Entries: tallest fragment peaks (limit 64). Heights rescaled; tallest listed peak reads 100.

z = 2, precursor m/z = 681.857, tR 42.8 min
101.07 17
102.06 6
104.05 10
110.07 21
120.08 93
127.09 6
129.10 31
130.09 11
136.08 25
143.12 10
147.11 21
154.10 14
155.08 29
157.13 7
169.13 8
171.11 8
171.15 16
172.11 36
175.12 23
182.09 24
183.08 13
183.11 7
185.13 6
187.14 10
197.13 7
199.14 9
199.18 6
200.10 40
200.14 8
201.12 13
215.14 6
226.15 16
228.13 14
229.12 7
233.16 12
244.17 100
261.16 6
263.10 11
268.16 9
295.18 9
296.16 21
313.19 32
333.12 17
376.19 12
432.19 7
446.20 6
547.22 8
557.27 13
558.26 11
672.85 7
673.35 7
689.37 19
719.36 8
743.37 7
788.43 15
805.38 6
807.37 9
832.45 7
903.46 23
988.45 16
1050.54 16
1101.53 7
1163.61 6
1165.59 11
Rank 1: QALFDVSMNIPK
P(correct): 0.99
PTMs: none; Calculated monoisotopic mass: 1361.7013 Da; Matched intensity: 71%; Bond coverage: 7 of 11; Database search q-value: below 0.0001; Observed mass: 1361.699 Da; Residues whose order the peaks leave open: Q1-A2, S7-I10
Assignments:
- y2, 244.17
- immonium F, 120.08
- b2, 200.10
- a2, 172.11
- b3, 313.19
- y1-H2O, 129.10
- b2-H2O, 182.09
- y8, 903.46
- b3-NH3, 296.16
- y1, 147.11
- y6, 689.37
- a1, 101.07
- int SMN, 333.12
- y9, 1050.54
- b9-H2O, 988.45
- y2-H2O, 226.15
- y7, 788.43
- int NI, 228.13
- b2-NH3, 183.08
- b5-H2O, 557.27
- int LFD, 376.19
- int LF-CO, 233.16
- y1-NH3, 130.09
- b5-NH3, 558.26
- int FD, 263.10
- immonium M, 104.05
- b3-H2O, 295.18
- int NI-CO, 200.14
- int AL-CO, 157.13
- p-NH3^2, 673.35
- b10-H2O, 1101.53
- b7-H2O, 743.37
- p-H2O^2, 672.85
- int VSMN, 432.19
- y10, 1163.61
- int AL, 185.13
- int SMNI, 446.20
- int LF, 261.16

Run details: Cleavage enzyme: trypsin. The measurements were made on Q Exactive.